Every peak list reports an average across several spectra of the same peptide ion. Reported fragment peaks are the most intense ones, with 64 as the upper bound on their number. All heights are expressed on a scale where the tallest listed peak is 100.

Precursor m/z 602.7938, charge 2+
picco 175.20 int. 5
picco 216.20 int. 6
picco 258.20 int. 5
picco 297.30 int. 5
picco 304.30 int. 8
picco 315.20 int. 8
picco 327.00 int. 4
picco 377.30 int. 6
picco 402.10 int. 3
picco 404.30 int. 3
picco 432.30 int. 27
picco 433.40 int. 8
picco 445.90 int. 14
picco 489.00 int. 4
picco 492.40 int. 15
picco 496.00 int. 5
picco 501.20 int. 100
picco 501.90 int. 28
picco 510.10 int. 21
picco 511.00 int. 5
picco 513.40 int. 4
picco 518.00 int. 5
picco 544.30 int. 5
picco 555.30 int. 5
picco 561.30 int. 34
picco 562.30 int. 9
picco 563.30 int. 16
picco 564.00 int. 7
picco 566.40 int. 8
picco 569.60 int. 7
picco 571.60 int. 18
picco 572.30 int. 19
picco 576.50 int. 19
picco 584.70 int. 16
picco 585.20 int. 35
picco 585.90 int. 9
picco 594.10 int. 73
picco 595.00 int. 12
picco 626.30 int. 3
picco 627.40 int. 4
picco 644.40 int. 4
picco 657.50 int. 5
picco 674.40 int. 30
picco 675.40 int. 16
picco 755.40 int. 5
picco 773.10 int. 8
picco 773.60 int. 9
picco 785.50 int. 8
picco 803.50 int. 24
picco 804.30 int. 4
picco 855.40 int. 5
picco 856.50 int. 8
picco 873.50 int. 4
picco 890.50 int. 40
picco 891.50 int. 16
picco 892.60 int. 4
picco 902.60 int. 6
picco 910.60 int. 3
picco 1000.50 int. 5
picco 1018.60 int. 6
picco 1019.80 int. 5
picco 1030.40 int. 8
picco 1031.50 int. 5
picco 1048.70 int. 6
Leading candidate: GEQSELEKER - 99%
Elemental formula: C48H81N15O21
Monoisotopic mass: 1203.5731 Da
Share of listed intensity explained: 48%
Protein: DNA topoisomerase 4 subunit A (parC, P0AFI2)
Protein positions: 435-444
Taxon: Escherichia coli
Residues whose order the peaks leave open: G1-E2
Annotation: {"y_1": 175.20, "y_2": 304.30, "y_3": 432.30, "y_4": 561.30, "y_5": 674.40, "y_6": 803.50, "y_7": 890.50, "y_7 2+": 445.90, "y_8": 1018.60, "y_8 2+": 510.10, "b_3": 315.20, "b_4": 402.10, "b_6": 644.40, "b_9": 1030.40, "y_4-NH3": 544.30, "y_6-H2O": 785.50, "y_8-H2O": 1000.50, "b_3-H2O": 297.30, "b_6-H2O": 626.30, "b_7-H2O": 755.40, "prec-H2O 2+": 594.10, "y_3 iso1": 433.40, "y_4 iso1": 562.30, "y_5 iso1": 675.40, "y_7 iso1": 891.50, "b_9 iso1": 1031.50}

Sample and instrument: Sample species: Escherichia coli. Fragmentation | CID. Fragment m/z values are accurate only to about 0.5.